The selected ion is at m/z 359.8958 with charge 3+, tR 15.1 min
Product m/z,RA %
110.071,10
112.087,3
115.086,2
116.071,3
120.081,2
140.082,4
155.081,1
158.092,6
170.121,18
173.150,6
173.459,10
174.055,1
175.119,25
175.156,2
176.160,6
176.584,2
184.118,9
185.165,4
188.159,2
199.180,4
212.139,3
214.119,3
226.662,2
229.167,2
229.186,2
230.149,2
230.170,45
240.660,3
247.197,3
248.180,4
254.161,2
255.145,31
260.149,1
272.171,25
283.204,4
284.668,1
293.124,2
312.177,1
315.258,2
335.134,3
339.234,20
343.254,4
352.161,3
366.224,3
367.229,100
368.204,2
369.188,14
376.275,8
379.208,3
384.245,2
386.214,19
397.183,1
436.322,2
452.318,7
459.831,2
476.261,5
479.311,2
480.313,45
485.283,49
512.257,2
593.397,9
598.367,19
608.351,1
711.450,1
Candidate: [TMT6plex]-HLLVNPR
Estimated confidence: 0.99
Close rivals: n/a
Formula: C46[13C]4H85N14[15N]O11
Theoretical neutral mass: 1076.6658 Da
Precursor mass error: -0.2 ppm
Source protein: Actin-related protein 10 (ACTR10, Q9NZ32)
Position in protein: 79-85
Precursor neutral mass: 1076.666 Da
Residues the ladder does not order: none
Ions assigned: 367.229 = b_1; 485.283 = y_4; 480.313 = b_2; 230.170 = tag ion; 255.145 = y_2-17; 272.171 = y_2; 175.119 = y_1; 339.234 = a_1; 598.367 = y_5; 386.214 = y_3; 369.188 = y_3-17; 110.071 = H immonium; 184.118 = b_1^2+; 593.397 = b_3; 452.318 = a_2; 158.092 = y_1-17; 112.087 = R-17 immonium; 240.660 = b_2^2+; 214.119 = internal VN; 254.161 = y_2-18; 368.204 = y_3-18; 711.450 = y_6

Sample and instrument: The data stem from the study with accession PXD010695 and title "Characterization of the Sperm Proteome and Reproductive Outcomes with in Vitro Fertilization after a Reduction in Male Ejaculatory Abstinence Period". Sample from Homo sapiens. The digest was prepared with trypsin. Spectra were acquired by HCD fragmentation; the instrument was Orbitrap Fusion.